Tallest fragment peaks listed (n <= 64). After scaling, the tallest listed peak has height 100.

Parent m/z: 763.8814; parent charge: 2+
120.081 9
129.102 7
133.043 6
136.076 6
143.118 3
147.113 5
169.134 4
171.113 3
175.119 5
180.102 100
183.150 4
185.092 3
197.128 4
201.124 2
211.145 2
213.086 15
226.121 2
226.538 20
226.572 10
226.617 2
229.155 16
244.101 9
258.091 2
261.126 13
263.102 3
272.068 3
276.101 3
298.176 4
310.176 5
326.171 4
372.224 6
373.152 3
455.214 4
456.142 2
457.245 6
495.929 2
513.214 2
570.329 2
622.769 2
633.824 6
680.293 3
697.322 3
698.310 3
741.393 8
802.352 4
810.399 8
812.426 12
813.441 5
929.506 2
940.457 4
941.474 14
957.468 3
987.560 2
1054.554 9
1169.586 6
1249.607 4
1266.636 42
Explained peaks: y1 (147.11), y2 (310.18), y3 (457.25), y4 (570.33), y6 (741.39), y7 (812.43), y8 (941.47), y9 (1054.55), y10 (1169.59), y11 (1266.64), y11++ (633.82), b2 (261.13), y1-H2O (129.10), y11-NH3 (1249.61), b2-CH4SO (197.13), b6-H2O (697.32), internal PDI (326.17), internal PDIE (455.21), imm(F) (120.08), imm(Y) (136.08)
Best candidate: IM[+15.9949]PDIEAGNIFYK
P(correct): 99%
Modifications: oxidation on M2 | Precursor error: -0.3 ppm | Intensity explained: 39% | Protein match: Phosphate butyryltransferase (CBS1_01035, A0ABX5QPS2) | Organism: Fervidobacterium changbaicum | Termini: one end was not made by the enzyme | Order not fixed by the main ion series: I1-M2, G8-N9

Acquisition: The sample analysed here came from Fervidobacterium changbaicum. Experimental condition: strain: CBS-1; genome: CP026721. The digesting enzyme was trypsin. The experiment used Orbitrap Exploris 480 as its mass spectrometer.